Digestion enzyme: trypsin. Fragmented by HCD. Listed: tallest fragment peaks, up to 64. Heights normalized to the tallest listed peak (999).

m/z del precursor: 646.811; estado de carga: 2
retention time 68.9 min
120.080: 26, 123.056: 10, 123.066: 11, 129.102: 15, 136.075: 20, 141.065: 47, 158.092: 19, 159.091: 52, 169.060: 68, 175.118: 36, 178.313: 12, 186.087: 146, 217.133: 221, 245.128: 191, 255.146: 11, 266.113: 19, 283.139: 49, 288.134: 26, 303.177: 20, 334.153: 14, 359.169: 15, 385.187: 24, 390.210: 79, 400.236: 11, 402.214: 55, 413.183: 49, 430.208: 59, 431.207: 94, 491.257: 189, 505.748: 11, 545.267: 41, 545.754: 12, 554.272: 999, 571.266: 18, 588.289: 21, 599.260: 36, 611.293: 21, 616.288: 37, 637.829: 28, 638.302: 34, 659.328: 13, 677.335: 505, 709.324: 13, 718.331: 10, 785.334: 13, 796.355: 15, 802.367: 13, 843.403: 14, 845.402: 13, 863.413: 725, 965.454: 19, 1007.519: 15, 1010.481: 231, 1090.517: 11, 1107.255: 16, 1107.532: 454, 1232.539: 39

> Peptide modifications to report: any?
No.

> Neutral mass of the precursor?
1291.607 Da. Working: subtract the proton mass 1.00728 from the m/z, then multiply by 2.

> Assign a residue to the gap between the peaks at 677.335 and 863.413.
The gap is 186.078, which matches tryptophan (W), residue mass 186.079.

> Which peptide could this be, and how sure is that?
ANPFWWTSQR (99%)

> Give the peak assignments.
120.080 -> imm F | 158.092 -> a2 | 159.091 -> imm W | 169.060 -> b2-NH3 | 175.118 -> y1 | 186.087 -> b2 | 217.133 -> int PF-CO | 245.128 -> int PF | 255.146 -> a3 | 266.113 -> b3-NH3 | 283.139 -> b3 | 288.134 -> int WT | 303.177 -> y2 | 334.153 -> int FW | 359.169 -> int NPF | 390.210 -> y3 | 402.214 -> a4 | 413.183 -> b4-NH3 | 430.208 -> b4 | 431.207 -> int PFW | 491.257 -> y4 | 505.748 -> y7(2+) | 545.267 -> y8-H2O(2+) | 545.754 -> y8-NH3(2+) | 554.272 -> y8(2+) | 588.289 -> a5 | 599.260 -> b5-NH3 | 611.293 -> y9(2+) | 616.288 -> b5 | 638.302 -> p-NH3(2+) | 659.328 -> y5-H2O | 677.335 -> y5 | 718.331 -> int PFWWT | 785.334 -> b6-NH3 | 802.367 -> b6 | 845.402 -> y6-H2O | 863.413 -> y6 | 1010.481 -> y7 | 1090.517 -> y8-NH3 | 1107.532 -> y8

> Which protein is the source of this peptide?
RHTO0S07e03026g1_1 (RHTO0S_07e03026g, A0A061AYR5, Rhodotorula toruloides), residues 1463 to 1472 (shared; other genes: 3).

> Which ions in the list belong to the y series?
y1, y2, y3, y4, y5, y6, y7, y8 and y9.